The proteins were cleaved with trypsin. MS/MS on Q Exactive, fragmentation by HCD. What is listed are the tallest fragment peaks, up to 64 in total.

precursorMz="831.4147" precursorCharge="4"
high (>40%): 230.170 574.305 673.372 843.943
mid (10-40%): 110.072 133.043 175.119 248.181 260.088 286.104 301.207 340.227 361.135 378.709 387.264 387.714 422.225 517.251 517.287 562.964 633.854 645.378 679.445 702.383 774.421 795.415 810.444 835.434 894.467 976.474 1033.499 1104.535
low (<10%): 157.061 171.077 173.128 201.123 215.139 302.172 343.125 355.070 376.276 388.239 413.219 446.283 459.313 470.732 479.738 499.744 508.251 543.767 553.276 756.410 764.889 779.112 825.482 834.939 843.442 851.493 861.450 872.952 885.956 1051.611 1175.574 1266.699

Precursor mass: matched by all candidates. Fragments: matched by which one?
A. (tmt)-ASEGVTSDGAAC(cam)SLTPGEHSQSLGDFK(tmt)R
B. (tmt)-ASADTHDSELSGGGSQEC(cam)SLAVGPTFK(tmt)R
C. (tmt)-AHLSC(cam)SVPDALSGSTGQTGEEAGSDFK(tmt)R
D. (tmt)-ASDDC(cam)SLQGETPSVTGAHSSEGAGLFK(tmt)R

A.

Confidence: firm
Assigned peaks:
  110.072 immonium H
  133.043 immonium C(cam)
  173.128 int. VT-CO
  175.119 y1
  201.123 int. VT
  215.139 int. LT
  230.170 intact tag
  260.088 int. SDG
  301.207 b1
  302.172 int. SLT
  340.227 y3^2
  361.135 int. TSDG
  388.239 b2
  517.287 b3
  562.964 y13^3
  574.305 b4
  633.854 y9^2
  645.378 a5
  673.372 b5
  679.445 y3
  702.383 y10^2
  756.410 b6-H2O
  774.421 b6
  795.415 y12^2
  834.939 y13-H2O^2
  835.434 y13-NH3^2
  843.442 b7-H2O
  843.943 y13^2
  851.493 y5
  861.450 b7
  885.956 y14-NH3^2
  894.467 y14^2
  976.474 b8
  1033.499 b9
  1051.611 y7
  1104.535 b10
  1175.574 b11
  1266.699 y9